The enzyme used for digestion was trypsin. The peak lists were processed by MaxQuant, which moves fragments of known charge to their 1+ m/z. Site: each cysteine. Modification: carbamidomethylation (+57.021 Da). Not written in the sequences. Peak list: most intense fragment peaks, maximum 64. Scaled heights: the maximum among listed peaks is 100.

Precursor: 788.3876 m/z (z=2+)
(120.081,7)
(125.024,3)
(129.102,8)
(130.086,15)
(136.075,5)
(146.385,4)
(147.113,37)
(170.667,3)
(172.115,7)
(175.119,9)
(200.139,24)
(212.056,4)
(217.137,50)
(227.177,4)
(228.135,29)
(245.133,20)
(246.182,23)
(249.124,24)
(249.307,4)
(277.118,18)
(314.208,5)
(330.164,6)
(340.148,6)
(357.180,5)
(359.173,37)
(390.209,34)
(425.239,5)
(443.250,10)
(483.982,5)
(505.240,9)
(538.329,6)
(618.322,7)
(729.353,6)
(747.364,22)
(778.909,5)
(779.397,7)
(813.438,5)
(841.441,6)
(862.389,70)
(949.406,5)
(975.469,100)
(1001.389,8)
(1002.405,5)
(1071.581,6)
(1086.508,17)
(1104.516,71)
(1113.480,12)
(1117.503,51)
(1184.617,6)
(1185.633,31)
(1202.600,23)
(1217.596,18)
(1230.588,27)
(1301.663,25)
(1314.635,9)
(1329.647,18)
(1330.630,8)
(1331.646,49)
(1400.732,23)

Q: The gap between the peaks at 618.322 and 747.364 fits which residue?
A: The residue matching the gap of 129.042 is glutamate (E), residue mass 129.043.

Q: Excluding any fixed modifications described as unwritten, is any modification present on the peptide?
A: No, none.

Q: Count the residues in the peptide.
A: A total of 13 residues.

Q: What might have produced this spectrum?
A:
* MLNLELDEIDSQR	99%

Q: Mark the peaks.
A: 975.47 [y8] | 1104.52 [y9] | 862.39 [y7] | 217.14 [a2] | 1331.65 [y11] | 359.17 [b3] | 390.21 [y3] | 228.14 [internal LN] | 200.14 [internal LN-CO] | 747.36 [y6] | 245.13 [b2] | 1217.60 [y10] | 1086.51 [y9-H2O] | 505.24 [y4] | 175.12 [y1] | 618.32 [y5] | 729.35 [y6-H2O] | 357.18 [internal NLE]

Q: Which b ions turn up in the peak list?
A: b2 and b3.

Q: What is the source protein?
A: Uncharacterized protein LOC113495271 (LOC113495271, A0A7E5VN28, Trichoplusia ni), residues 410 to 422.